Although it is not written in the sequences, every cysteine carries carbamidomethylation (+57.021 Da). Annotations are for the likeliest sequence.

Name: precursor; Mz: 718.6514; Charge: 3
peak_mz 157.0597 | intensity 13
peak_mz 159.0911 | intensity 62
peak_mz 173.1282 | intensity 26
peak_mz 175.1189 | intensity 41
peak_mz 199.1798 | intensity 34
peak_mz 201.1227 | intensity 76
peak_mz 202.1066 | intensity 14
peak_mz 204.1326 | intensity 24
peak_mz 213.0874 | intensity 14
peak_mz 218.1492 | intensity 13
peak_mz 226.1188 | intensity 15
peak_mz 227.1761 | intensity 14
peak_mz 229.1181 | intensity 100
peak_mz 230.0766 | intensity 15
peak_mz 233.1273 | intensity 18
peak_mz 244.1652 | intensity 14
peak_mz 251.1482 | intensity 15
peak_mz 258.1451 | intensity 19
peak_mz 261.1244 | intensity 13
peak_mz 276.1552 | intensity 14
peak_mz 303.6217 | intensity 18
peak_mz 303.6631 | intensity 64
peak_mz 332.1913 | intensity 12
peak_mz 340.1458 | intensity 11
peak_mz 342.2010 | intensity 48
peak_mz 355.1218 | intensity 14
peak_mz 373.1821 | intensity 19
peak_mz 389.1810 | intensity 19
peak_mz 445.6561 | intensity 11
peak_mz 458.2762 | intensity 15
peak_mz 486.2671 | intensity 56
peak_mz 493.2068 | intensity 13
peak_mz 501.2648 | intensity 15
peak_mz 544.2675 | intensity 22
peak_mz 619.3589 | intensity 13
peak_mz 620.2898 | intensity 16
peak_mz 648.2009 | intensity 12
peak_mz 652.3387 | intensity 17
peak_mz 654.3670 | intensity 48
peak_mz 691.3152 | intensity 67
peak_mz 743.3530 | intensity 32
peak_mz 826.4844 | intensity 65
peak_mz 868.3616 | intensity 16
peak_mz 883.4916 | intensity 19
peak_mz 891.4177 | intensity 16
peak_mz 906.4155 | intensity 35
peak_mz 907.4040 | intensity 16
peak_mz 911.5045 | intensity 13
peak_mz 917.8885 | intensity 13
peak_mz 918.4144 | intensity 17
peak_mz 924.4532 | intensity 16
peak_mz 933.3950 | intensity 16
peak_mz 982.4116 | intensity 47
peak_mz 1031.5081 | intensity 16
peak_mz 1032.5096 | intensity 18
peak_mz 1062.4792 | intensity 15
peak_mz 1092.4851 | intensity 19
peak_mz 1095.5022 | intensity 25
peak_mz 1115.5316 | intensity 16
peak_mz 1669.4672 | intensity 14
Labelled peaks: y2 at 276.1552, y4 at 493.2068, y6 at 691.3152, y8 at 933.3950, b3 at 373.1821, b4 at 486.2671, b6 at 743.3530, b7 at 906.4155, b8 at 1092.4851, y2-H2O at 258.1451, W immonium at 159.0911
Peptide candidates:
#1 RSEIPCYWENQPTGCQ(+0.98)K (95%)
Formula: C91H136N26O31S2 | Monoisotopic mass: 2152.9306 Da | Intensity explained: 23% | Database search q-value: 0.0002 | Residues the ladder does not order: R1-E3, P5-C6, N10-Q11, P12-T13, G14-C15, Q16-K17

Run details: Organisms in this study: Caenorhabditis elegans and Homo sapiens. The sample was digested using trypsin. Instrument: Q Exactive HF (fragmentation by HCD).